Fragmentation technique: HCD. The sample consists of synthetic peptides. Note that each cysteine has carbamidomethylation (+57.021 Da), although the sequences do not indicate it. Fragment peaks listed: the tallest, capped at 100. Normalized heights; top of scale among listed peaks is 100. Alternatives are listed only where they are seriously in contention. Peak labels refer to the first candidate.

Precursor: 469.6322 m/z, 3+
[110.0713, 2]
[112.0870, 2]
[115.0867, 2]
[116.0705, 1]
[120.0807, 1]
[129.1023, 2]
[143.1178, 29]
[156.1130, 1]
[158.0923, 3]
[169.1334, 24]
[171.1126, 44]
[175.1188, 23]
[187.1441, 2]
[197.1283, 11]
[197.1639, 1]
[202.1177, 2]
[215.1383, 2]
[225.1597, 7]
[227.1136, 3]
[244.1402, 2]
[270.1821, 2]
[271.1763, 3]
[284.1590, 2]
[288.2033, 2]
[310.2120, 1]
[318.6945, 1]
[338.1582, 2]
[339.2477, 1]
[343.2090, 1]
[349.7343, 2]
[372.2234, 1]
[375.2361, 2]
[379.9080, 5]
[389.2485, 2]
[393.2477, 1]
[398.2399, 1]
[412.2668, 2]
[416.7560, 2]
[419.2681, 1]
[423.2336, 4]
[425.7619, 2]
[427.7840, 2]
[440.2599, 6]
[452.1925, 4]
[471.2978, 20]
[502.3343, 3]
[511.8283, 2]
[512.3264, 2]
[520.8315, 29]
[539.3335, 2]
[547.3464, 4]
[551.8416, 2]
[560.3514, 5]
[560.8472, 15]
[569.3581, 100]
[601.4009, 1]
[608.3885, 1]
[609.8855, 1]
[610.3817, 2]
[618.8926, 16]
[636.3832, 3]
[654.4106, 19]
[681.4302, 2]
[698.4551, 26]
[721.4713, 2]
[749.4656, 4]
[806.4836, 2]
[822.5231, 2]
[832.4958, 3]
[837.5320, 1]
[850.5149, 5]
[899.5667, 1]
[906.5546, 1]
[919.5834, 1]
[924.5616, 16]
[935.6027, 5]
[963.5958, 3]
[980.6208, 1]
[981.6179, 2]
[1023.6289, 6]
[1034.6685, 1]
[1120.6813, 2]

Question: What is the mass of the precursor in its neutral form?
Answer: From (m/z − 1.00728) × 3 we get 1405.875 Da.

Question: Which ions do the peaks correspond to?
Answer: y1 +R at 175.12, y2 +L at 288.20, y3 +T at 389.25, y4 +L at 502.33, y5 +V at 601.40, y6 +P at 698.46, y6++ at 349.73, y7++ +R at 427.78, y8++ +S at 471.30, y9++ +V at 520.83, y10++ +P at 569.36, y10+++ at 379.91, y11++ +V at 618.89, y12++ +A at 654.41, b2 +VA at 171.11, b3 +V at 270.18, b8 at 806.48, b11++ +VLT at 560.35, y1-NH3 at 158.09, y2-NH3 at 271.18, y3-NH3 at 372.22, y6-NH3 at 681.43, y7-NH3 at 837.53, y7-NH3++ at 419.27, y8-NH3 at 924.56, y9-NH3 at 1023.63, y9-H2O++ at 511.83, y10-NH3 at 1120.68, y10-NH3++ at 560.85, y11-H2O++ at 609.89, y11-NH3++ at 610.38, a2 at 143.12, VP-CO internal at 169.13, LT-CO internal at 187.14, VP internal at 197.13, LT internal at 215.14, SR internal at 244.14, PVS internal at 284.16, PVL internal at 310.21, VSR internal at 343.21, PVSR internal at 440.26, PVSRPV internal at 636.38, Imm-R-NH3 at 112.09, y9-H2O++ isotope at 512.33

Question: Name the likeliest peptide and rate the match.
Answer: VAVPVSRPVLTLR (very high, 99%)